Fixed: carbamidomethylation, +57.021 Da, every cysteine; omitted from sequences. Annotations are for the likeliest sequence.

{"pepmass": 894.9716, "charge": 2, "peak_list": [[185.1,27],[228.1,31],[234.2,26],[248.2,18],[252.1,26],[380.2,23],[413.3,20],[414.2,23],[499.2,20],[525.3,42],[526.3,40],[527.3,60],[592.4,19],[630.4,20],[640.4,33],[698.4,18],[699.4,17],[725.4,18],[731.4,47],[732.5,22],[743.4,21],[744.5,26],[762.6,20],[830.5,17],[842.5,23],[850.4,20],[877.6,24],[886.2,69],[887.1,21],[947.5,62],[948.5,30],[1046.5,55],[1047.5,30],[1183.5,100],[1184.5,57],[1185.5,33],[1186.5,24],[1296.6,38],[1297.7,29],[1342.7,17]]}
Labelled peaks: 185.1: y(1), 630.4: y(6), 731.4: y(7), 947.5: y(9), 1046.5: y(10), 1183.5: y(11), 592.4: y(11)++, 1296.6: y(12), 762.6: y(14)++, 830.5: y(15)++, 380.2: b(3), 743.4: b(6), 842.5: b(7), 248.2: b(2)-H2O, 725.4: b(6)-H2O, 886.2: precursor-H2O++, 732.5: y(7) isotope, 948.5: y(9) isotope, 1047.5: y(10) isotope, 1184.5: y(11) isotope
Suggested sequence: EK(+8.01)NLLHVTDTGVGMTR(+10.01) (prob. 99%)
Mods: a heavy SILAC label on K2 and a heavy SILAC label on R16; Precursor error: -1.8 ppm; Explained intensity: 57%; From protein: Endoplasmin (HSP90B1, P14625); Position in protein: 141-156

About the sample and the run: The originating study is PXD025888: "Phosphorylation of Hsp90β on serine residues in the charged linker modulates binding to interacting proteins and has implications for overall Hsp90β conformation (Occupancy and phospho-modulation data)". This one is from Homo sapiens. Tandem mass spectra were obtained on Orbitrap Fusion. Fragments were measured at unit resolution, so match them within 0.5 m/z.